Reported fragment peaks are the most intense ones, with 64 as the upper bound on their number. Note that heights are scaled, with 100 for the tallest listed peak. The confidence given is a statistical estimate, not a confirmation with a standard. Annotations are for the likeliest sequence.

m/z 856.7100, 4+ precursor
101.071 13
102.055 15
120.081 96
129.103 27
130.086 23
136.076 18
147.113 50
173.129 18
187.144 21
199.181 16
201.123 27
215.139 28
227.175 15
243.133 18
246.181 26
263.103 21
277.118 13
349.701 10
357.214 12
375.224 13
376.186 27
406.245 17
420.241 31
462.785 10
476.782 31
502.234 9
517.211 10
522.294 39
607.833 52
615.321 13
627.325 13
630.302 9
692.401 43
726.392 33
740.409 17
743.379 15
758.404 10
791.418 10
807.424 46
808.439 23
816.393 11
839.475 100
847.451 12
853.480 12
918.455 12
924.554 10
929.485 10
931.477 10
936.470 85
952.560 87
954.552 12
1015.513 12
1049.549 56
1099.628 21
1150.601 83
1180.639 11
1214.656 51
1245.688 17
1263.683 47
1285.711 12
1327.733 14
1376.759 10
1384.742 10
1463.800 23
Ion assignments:
147.113 → y1 +K
246.181 → y2 +V
375.224 → y3 +E
522.294 → y4 +F
692.401 → y6 +GI
807.424 → y7 +D
936.470 → y8 +E
1049.549 → y9 +I
1150.601 → y10 +T
1263.683 → y11 +L
1376.759 → y12 +I
1463.800 → y13 +S
627.325 → b6
726.392 → b7 +V
839.475 → b8 +L
420.241 → b8++
952.560 → b9 +I
476.782 → b9++
1099.628 → b10 +F
1214.656 → b11 +D
607.833 → b11++
1327.733 → b12 +L
931.477 → b18++
130.086 → y1-NH3
357.214 → y3-H2O
918.455 → y8-H2O
1245.688 → y11-H2O
791.418 → b16-H2O++
1015.513 → b20-H2O++
129.103 → a2
173.129 → internal-SI-CO
187.144 → internal-LT-CO
199.181 → internal-LI-CO
201.123 → internal-SI
215.139 → internal-LT
227.175 → internal-LI
243.133 → internal-IE
263.103 → internal-FD
277.118 → internal-FE
376.186 → internal-IFD
102.055 → imm E
120.081 → imm F
Peptide call: VGAERNVLIFDLGGGTFDVSILTIEDGIFEVK
ID confidence: confident
Modified residues: none
Formula: C156H247N37O49
Error: +4.0 ppm
Backbone bonds with an ion: 20 of 31
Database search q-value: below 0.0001
Neutral mass: 3422.811 Da

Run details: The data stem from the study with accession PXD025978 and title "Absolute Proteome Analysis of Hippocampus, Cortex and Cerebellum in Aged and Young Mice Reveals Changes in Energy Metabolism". Species: Mus musculus. Sample details: strain: C57BL/10J; extract: SDS lysate, MED FASP LysC and trypsin digest. Proteins were proteolysed with trypsin. Recorded with HCD fragmentation (instrument: Q Exactive HF).